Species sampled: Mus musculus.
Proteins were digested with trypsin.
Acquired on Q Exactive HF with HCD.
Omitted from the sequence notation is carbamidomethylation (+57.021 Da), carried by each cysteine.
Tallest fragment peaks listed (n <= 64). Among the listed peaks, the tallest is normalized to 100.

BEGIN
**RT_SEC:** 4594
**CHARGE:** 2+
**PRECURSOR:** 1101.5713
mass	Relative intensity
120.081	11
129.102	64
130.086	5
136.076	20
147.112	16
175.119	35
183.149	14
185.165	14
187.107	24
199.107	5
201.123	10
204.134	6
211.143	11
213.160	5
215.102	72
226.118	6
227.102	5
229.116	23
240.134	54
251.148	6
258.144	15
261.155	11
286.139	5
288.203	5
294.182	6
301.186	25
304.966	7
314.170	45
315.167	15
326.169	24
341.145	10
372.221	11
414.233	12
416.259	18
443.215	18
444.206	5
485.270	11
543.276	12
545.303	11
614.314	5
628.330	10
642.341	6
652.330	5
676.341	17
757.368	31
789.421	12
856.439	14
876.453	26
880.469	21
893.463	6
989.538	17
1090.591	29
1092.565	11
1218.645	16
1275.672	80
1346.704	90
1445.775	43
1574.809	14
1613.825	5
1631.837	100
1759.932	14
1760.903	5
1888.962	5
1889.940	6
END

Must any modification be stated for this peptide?
Modifications to report: none.

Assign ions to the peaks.
y15 1631.837, y12 1346.704, y11 1275.672, b2 215.102, int(EK-H2O) 240.134, b3 314.170, y13 1445.775, y1 175.119, b7 757.368, y9 1090.591, y7 876.453, a2 187.107, int(VE) 229.116, y16^2 880.469, y3 416.259, b4 443.215, y8 989.538, y5 676.341, y10 1218.645, int(EK) 258.144, int(EKG) 315.167, y16 1759.932, y14 1574.809, b8 856.439, int(VEKG) 414.233, y6 789.421, y4 545.303, precursor-H2O^2 1092.565, b6 628.330, int(LS) 201.123, y17 1888.962, int(GEV) 286.139, y2 288.203, int(EKGE) 444.206, y15-H2O 1613.825

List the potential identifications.
DVVEKGEVAGQTLSLMEQLR - 0.99

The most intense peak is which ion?
The peak at m/z 1631.837 belongs to y15, i.e. the last 15 residues (GEVAGQTLSLMEQLR), charge 1+.